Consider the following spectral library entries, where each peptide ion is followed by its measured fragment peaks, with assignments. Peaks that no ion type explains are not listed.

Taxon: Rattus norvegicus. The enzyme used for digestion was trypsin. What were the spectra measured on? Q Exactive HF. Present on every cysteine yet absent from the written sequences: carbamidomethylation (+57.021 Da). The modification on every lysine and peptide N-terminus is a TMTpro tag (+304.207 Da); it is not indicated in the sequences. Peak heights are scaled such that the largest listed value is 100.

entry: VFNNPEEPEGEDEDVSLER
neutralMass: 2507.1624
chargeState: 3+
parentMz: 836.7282
mz: [120.081,175.119,199.108,227.103,305.215,356.145,376.288,404.283,504.278,551.352,603.346,665.395,718.374,751.443,762.409,779.437,847.416,962.443,988.506,1005.533,1091.485,1106.582,1117.550,1134.575,1148.507,1259.539,1277.550,1356.590,1374.603,1485.635,1503.646]
intensity: [5.6,10.4,21.2,31.6,5.1,17.3,6.3,27.9,13.1,15.5,24.0,38.2,10.7,11.6,14.0,100.0,20.5,19.5,12.9,11.4,6.4,5.7,5.6,15.7,38.5,5.9,15.1,9.4,92.1,5.9,6.7]
label: ["immonium F","y1","PE-CO internal","PE internal","intact tag","PEE internal","a1","b1","y4","b2","y5","b3","y6","a4","b4-NH3","b4","y7","y8","b6-NH3","b6","y9","a7","b7-NH3","b7","y10","y11-H2O","y11","y12-H2O","y12","y13-H2O","y13"]
Chance of being right: 0.99